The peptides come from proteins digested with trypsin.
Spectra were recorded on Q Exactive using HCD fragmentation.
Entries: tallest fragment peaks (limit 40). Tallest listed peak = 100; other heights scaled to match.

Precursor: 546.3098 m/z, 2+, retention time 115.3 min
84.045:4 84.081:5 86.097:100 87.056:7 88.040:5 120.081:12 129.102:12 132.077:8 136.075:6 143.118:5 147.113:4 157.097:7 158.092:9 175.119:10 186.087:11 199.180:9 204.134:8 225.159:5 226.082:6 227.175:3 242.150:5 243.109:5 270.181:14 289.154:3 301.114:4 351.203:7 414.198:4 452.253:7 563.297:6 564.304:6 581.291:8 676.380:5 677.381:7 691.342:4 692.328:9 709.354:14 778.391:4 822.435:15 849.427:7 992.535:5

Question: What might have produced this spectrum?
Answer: VGIIQETFGK
ID confidence: almost certain

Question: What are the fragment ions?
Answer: 84.045 immonium E-18, 84.081 immonium K-17, 86.097 immonium L/I, 120.081 immonium F, 129.102 a2, 147.113 y1, 157.097 b2, 199.180 int. II-28, 204.134 y2, 227.175 int. II, 242.150 int. IQ, 270.181 b3, 351.203 y3, 452.253 y4, 581.291 y5, 691.342 y6-18, 692.328 y6-17, 709.354 y6, 822.435 y7, 992.535 y9